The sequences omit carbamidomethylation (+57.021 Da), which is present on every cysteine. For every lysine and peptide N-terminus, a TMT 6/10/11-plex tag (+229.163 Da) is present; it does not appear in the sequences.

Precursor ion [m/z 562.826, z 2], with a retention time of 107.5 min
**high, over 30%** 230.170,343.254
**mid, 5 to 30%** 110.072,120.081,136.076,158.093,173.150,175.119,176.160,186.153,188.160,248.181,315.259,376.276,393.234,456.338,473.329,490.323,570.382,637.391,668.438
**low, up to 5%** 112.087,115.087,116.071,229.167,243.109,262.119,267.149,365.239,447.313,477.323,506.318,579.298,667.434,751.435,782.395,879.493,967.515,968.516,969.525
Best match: IFFNQAR (confidence 98%)
Chemical formula: C50[13C]4H82N13[15N]O12
Intensity explained: 60%
Bonds covered: 6 of 6
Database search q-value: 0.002
Peak labels: immonium R-NH3 at 112.087 | immonium F at 120.081 | y1-NH3 at 158.093 | y1 at 175.119 | whole tag at 230.170 | a1 at 315.259 | b1 at 343.254 | b2 at 490.323 | b3 at 637.391 | b4 at 751.435 | y6 at 782.395 | b5 at 879.493

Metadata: The sample comes from Emiliania huxleyi. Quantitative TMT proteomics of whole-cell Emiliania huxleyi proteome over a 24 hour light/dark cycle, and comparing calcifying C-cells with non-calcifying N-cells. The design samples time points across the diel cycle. Proteolysis: trypsin. The mass spectrometer used was Q Exactive HF, with HCD as the fragmentation method.